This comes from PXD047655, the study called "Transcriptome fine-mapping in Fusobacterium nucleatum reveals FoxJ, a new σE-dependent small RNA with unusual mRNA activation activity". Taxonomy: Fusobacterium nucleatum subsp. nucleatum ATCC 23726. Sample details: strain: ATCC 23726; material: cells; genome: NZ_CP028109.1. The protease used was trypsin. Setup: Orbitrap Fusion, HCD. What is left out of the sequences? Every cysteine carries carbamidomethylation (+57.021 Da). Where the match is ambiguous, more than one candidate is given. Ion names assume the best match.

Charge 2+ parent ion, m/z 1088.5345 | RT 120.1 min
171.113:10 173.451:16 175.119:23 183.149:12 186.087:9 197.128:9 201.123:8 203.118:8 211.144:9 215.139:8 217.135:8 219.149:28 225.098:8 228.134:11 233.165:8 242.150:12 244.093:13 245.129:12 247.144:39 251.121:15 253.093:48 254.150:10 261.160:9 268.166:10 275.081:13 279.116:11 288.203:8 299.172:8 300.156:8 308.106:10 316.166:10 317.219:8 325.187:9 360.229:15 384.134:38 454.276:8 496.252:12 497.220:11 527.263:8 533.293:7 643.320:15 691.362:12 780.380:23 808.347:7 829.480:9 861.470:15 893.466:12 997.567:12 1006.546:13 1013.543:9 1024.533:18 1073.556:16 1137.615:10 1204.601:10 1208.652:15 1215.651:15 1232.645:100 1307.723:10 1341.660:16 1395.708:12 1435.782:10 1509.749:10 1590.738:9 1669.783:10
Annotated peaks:
175.119 → y1 +R
496.252 → y4 +SYA
643.320 → y5 +F
780.380 → y6 +H
893.466 → y7 +I
1006.546 → y8 +L
1232.645 → y10 +PE
1395.708 → y11 +Y
1509.749 → y12 +N
1669.783 → y13 +C
247.144 → b2 +FV
360.229 → b3 +L
219.149 → a2
First choice: FVLFCNYPELIHFSYAR
ID confidence: 99%
Chemical formula: C105H146N24O25S; Error: -3.1 ppm; Intensity explained: 34%; Species: Fusobacterium nucleatum; Order not shown by the fragments: F1-V2, P8-E9, S14-A16